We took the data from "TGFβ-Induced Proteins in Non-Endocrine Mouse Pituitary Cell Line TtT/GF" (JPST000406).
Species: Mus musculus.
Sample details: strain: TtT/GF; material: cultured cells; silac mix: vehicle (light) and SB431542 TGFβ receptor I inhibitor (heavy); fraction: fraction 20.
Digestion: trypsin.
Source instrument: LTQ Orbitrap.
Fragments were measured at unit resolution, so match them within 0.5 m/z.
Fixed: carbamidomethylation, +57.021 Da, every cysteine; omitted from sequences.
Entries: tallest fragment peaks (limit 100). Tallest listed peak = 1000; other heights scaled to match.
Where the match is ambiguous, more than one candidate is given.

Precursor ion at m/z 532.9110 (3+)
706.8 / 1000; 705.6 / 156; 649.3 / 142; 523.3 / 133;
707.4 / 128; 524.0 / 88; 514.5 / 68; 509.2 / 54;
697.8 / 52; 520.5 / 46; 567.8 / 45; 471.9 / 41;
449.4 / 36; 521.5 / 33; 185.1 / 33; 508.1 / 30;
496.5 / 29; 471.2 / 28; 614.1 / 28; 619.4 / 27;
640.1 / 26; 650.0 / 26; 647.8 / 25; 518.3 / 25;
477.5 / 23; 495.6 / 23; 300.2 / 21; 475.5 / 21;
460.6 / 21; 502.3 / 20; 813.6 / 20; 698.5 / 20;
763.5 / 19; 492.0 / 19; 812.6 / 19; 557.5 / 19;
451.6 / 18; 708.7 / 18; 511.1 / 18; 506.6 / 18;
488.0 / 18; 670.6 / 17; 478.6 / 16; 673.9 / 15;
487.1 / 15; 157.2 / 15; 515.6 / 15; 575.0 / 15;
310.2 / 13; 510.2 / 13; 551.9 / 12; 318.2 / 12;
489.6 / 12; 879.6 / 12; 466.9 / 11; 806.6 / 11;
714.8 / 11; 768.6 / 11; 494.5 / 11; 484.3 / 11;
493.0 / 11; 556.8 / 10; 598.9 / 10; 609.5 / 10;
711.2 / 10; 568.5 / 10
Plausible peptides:
1. ALDYCHSMGIMHR(+6.02) - very strong, 99%
Modifications: a heavy SILAC label on R13
Theoretical neutral mass: 1595.7103 Da
Error: +0.6 ppm
Cleavages seen: 6 of 12
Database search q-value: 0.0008
Protein: Casein kinase II subunit alpha (Csnk2a1, Q60737)
Taxon: Mus musculus
Fragment annotation: 185.1 -> b2; 449.4 -> y3; 518.3 -> b9++; 567.8 -> y9++; 619.4 -> y5; 649.3 -> y10++; 706.8 -> y11++